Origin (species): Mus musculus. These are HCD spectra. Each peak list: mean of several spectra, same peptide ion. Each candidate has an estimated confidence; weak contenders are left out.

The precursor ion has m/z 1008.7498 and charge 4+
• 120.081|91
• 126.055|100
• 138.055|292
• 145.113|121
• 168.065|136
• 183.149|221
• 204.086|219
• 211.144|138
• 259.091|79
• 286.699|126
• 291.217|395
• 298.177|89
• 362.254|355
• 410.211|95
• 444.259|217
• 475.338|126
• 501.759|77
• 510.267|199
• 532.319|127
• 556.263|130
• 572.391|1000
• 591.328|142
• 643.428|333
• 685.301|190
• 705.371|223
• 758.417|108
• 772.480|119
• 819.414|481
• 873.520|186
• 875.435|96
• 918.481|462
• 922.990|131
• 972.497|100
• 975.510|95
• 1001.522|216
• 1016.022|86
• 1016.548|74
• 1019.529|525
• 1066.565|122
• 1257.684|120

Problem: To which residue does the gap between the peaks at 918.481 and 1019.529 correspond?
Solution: With a residue mass of 101.048, threonine (T) matches the gap of 101.048.

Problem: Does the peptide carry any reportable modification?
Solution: Yes, the peptide bears an iTRAQ 4-plex tag on the N-terminus, an iTRAQ 4-plex tag on K19, phosphorylation on S22 and an iTRAQ 4-plex tag on K33.

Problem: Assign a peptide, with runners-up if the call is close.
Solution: [+144.1021]-VAEFNNVTPLSEEEVTSVK[+144.1021]DMS[+79.9663]PSAETEAPLAK[+144.1021] - 0.85 / [+144.1021]-VAEFNNVTPLSEEEVTS[+79.9663]VK[+144.1021]DMSPSAETEAPLAK[+144.1021] - 0.05
Same sequence; the site is what is uncertain.

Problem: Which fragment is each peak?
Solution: imm(F) 120.081, cleaved tag 145.113, internal PL-CO 183.149, internal PL 211.144, internal EE 259.091, y4++ 286.699, y1 291.217, internal VTP 298.177, y2 362.254, b3 444.259, y3 475.338, internal PLSEE 556.263, y4 572.391, b4 591.328, y5 643.428, internal PLSEEE 685.301, b5 705.371, b6 819.414, y7 873.520, b7 918.481, y15-H3PO4++ 922.990, b8-H2O 1001.522, b8 1019.529, y18-H3PO4++ 1066.565, y11 1257.684

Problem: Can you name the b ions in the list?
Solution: b3, b4, b5, b6, b7 and b8.

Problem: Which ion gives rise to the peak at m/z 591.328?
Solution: That's b4 at m/z 591.328, in other words the first 4 residues (VAEF), charge 1+.

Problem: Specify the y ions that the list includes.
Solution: y1, y2, y3, y4, y5, y7 and y11.